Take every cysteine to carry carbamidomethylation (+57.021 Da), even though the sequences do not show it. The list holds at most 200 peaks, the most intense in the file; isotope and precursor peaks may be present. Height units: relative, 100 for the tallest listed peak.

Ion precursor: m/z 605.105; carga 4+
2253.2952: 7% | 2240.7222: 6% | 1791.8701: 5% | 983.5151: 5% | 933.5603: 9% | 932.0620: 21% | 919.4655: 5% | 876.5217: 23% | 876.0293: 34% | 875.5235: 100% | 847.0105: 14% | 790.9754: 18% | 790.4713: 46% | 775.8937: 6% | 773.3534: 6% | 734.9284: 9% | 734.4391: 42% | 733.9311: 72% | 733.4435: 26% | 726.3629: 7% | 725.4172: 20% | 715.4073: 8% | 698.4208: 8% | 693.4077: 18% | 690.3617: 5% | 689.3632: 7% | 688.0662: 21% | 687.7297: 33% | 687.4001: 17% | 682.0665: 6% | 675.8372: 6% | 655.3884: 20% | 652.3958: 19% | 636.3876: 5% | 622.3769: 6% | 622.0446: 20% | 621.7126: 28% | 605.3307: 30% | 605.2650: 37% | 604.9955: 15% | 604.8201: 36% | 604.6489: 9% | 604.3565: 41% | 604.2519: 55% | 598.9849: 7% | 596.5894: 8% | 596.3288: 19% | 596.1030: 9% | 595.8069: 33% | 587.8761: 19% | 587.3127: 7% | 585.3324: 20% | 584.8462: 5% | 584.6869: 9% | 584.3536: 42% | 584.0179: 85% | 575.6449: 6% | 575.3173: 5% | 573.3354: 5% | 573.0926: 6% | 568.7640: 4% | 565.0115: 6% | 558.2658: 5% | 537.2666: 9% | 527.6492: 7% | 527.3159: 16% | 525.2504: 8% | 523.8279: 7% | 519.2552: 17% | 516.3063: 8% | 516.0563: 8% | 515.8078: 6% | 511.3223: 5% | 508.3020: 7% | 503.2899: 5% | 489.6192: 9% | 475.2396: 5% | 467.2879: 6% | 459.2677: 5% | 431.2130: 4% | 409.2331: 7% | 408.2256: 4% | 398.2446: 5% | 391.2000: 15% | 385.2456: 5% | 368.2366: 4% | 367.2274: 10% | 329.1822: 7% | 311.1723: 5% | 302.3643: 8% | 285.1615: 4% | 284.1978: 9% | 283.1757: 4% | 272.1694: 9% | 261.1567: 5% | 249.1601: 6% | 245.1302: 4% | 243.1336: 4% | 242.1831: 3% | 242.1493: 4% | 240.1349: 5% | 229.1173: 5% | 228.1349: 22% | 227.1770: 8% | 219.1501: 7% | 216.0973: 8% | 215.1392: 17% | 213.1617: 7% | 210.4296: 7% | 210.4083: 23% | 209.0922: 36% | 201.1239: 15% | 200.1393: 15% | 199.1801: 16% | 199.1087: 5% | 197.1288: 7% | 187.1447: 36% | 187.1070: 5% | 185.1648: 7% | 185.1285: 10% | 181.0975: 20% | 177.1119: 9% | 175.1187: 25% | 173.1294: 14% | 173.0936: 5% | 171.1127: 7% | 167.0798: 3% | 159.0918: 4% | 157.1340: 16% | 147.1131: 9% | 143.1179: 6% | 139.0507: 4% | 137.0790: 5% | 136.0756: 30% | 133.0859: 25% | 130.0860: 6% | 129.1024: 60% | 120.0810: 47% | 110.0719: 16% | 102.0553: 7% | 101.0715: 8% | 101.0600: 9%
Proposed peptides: {"EPLNTIGLIYEKISLPKVHPR": "99%"}
Chemical formula: C112H185N29O30; Calculated monoisotopic mass: 2416.3842 Da; Bonds covered: 17 of 20; Source protein: Serine/threonine-protein kinase TBK1 (TBK1, Q9UHD2); Protein positions: 385-405; Taxon: Homo sapiens
Interpreted peaks: 875.5235 y15 2+ | 584.0179 y15 3+ | 733.9311 y12 2+ | 790.4713 y13 2+ | 734.4391 y12 2+ isotope | 584.3536 y15 3+ isotope | 187.1447 int. TI-CO | 209.0922 b2-H2O | 876.0293 y15 2+ isotope | 136.0756 immonium Y | 621.7126 y16 3+ | 733.4435 y6 | 175.1187 y1 | 228.1349 int. LN | 932.0620 y16 2+ | 622.0446 y16 3+ isotope | 725.4172 y12-NH3 2+ | 655.3884 y17 3+ | 652.3958 y11 2+ | 587.8761 y10 2+ | 790.9754 y13 2+ isotope | 693.4077 y18 3+ | 215.1392 int. TI | 199.1801 int. LI-CO | 527.3159 y13 3+ | 110.0719 immonium H | 200.1393 int. LN-CO | 201.1239 int. IS | 173.1294 int. IS-CO | 847.0105 y14 2+ | 367.2274 y6 2+ | 584.6869 y15 3+ 2nd isotope | 284.1978 int. IGL | 489.6192 y12 3+ | 272.1694 y2 | 537.2666 b5-H2O | 933.5603 y8 | 216.0973 int. NT | 227.1770 int. LI | 102.0553 a1 | 197.1288 int. TI-H2O | 527.6492 y13 3+ isotope | 329.1822 int. LNT | 508.3020 y4 | 409.2331 y3 | 523.8279 y9 2+ | 171.1127 int. IG | 143.1179 int. IG-CO | 467.2879 y8 2+ | 622.3769 y16 3+ 2nd isotope | 565.0115 y14 3+ | 636.3876 y5 | 385.2456 int. TIGL | 137.0790 immonium Y isotope | 311.1723 int. LNT-H2O | 199.1087 a2

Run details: Derived from Homo sapiens. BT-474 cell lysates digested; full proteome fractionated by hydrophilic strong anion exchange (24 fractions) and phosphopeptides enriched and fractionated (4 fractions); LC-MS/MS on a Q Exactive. Conditions of this sample: material: cultured breast cancer cells. Enzyme: trypsin. Peptide fragmentation: HCD.